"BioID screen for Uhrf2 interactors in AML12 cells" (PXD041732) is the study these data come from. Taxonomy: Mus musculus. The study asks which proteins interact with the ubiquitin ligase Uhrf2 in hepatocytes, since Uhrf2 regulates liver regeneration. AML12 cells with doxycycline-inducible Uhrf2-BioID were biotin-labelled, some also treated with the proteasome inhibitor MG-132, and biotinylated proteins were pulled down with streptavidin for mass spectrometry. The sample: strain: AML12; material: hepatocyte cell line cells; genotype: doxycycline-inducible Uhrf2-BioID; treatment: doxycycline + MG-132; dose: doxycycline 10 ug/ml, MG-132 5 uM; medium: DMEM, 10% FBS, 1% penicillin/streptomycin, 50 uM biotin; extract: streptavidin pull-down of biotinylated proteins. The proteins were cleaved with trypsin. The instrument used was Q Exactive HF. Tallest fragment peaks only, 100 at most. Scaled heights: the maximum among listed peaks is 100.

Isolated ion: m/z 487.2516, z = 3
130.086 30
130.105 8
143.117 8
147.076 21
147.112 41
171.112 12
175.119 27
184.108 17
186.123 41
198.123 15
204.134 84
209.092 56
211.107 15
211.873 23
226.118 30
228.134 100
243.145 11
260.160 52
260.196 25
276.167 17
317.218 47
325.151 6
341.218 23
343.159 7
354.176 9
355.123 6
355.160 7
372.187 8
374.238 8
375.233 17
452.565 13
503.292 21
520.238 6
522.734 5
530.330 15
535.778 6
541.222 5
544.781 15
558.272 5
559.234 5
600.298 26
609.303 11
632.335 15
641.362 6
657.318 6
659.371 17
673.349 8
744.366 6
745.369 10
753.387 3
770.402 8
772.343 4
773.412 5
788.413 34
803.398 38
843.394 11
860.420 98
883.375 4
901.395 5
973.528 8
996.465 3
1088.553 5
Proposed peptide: NKEN[Deamidated]GKEENVLGK
Est. probability: 98%
Other candidates: -
Modified residues: deamidation on N4
Molecular formula: C60H102N18O24
Calculated monoisotopic mass: 1458.7314 Da
Precursor error: +1.0 ppm
Protein match: Tyrosine-protein kinase BAZ1B (Baz1b, Q9Z277)
Position in protein: 806-818
Precursor neutral mass: 1458.733 Da
Fragment assignments: 204.134 = y2; 317.218 = y3; 147.112 = y1; 186.123 = y2-H2O; 788.413 = y7; 130.086 = y1-NH3; 226.118 = b2-NH3; 600.298 = y11-H2O++; 659.371 = y6; 544.781 = y10++; 530.330 = y5; 243.145 = b2; 609.303 = y11++; 354.176 = b3-H2O; 673.349 = y12++; 770.402 = y7-H2O; 372.187 = b3; 973.528 = y9; 343.159 = internal ENV; 355.160 = b3-NH3; 657.318 = b12++; 535.778 = y10-H2O++; 641.362 = y6-H2O; 325.151 = internal ENV-H2O; 1088.553 = y10; 522.734 = b9++